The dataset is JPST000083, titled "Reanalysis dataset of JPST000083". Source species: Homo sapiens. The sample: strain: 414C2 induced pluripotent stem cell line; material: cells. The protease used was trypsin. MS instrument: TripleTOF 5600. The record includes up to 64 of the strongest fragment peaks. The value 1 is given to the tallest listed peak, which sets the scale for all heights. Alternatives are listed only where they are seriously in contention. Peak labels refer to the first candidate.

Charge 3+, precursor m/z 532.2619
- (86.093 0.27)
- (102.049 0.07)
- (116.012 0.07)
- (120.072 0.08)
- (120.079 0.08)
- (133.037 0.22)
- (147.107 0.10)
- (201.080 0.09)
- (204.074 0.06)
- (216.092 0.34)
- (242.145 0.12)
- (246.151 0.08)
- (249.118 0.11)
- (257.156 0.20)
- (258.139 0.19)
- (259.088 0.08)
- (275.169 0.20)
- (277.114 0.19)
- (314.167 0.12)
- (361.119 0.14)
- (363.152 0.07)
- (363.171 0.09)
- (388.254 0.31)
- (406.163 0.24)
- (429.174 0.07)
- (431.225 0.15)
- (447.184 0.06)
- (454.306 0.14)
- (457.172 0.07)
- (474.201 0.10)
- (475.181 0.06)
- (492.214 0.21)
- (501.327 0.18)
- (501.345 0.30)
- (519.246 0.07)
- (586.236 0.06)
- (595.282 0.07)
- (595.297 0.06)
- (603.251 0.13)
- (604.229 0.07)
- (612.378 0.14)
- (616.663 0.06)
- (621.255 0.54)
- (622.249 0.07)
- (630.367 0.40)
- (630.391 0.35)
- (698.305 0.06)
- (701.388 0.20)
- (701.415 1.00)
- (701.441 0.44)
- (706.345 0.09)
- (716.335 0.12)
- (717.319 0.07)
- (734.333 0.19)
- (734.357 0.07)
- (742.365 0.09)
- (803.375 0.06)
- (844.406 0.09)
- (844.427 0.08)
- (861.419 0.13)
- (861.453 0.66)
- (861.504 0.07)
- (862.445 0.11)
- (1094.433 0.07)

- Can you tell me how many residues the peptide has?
  The peptide is 13 residues long.

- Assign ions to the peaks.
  [(120.08, "imm(F)"), (275.17, "y2"), (361.12, "int. C(cam)AE"), (363.17, "b3"), (388.25, "y3"), (406.16, "int. FEE"), (431.23, "y7(2+)"), (474.20, "b4-H2O"), (475.18, "b4-NH3"), (492.21, "b4"), (501.35, "y4"), (519.25, "int. FEEL"), (603.25, "b5-H2O"), (604.23, "b5-NH3"), (612.38, "y5-H2O"), (621.26, "b5"), (630.39, "y5"), (701.42, "y6"), (706.35, "a6"), (716.34, "b6-H2O"), (717.32, "b6-NH3"), (734.33, "b6"), (844.43, "y7-NH3"), (861.45, "y7"), (1094.43, "b9")]

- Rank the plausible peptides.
  SQFEELC(cam)AELLQK
Reliability: secure, 98%

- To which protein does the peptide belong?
  Heat shock protein 105 kDa (HSPH1, Q92598), residues 304 to 316.

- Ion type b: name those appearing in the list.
  b3, b4, b5, b6 and b9.

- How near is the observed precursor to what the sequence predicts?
  -4.4 ppm, based on a calculated m/z of 532.2642.